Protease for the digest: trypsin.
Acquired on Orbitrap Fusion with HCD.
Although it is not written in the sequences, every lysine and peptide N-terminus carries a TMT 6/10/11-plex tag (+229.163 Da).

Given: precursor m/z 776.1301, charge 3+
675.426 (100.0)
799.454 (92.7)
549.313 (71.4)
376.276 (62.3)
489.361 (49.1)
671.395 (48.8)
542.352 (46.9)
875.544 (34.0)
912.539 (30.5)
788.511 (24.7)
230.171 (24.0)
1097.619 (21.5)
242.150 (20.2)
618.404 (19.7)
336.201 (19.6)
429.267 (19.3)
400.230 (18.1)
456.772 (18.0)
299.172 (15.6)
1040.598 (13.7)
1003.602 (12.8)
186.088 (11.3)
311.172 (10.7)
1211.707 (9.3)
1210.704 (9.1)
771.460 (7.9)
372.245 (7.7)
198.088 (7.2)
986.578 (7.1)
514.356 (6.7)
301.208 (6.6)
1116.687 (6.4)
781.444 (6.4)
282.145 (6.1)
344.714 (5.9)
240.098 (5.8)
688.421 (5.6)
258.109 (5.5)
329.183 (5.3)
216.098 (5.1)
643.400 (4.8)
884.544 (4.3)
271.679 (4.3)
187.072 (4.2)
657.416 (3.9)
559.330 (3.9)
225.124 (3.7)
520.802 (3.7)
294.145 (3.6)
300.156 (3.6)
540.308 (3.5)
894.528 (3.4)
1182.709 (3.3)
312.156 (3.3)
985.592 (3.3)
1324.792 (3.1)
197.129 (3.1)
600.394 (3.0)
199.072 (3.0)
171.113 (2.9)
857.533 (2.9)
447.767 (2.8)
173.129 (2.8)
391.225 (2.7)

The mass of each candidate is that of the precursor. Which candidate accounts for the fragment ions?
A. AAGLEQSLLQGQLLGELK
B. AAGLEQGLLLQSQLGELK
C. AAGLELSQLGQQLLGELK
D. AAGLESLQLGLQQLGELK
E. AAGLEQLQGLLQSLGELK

E, i.e. AAGLEQLQGLLQSLGELK.

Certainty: 99%
Identified fragments: 675.426 y4, 799.454 b6, 376.276 y1, 489.361 y2, 671.395 b5, 542.352 b4, 875.544 y6, 912.539 b7, 788.511 y5, 230.171 tag ion, 1097.619 b9, 242.150 int QL, 618.404 y3, 429.267 b3, 299.172 int LQG, 1040.598 b8, 1003.602 y7, 186.088 int QG, 311.172 int LQS-H2O, 1211.707 b10 isotope, 1210.704 b10, 771.460 a6, 372.245 b2, 198.088 int QS-H2O, 986.578 y7-NH3, 514.356 a4, 301.208 b1, 1116.687 y8, 781.444 b6-H2O, 282.145 int GLE-H2O, 240.098 int EQ-H2O, 258.109 int EQ, 329.183 int LQS, 216.098 int QS, 643.400 a5, 884.544 a7, 187.072 int GE, 657.416 y4-H2O, 300.156 int GLE, 894.528 b7-H2O, 1182.709 a10, 985.592 y7-H2O, 600.394 y3-H2O, 171.113 int GL, 857.533 y6-H2O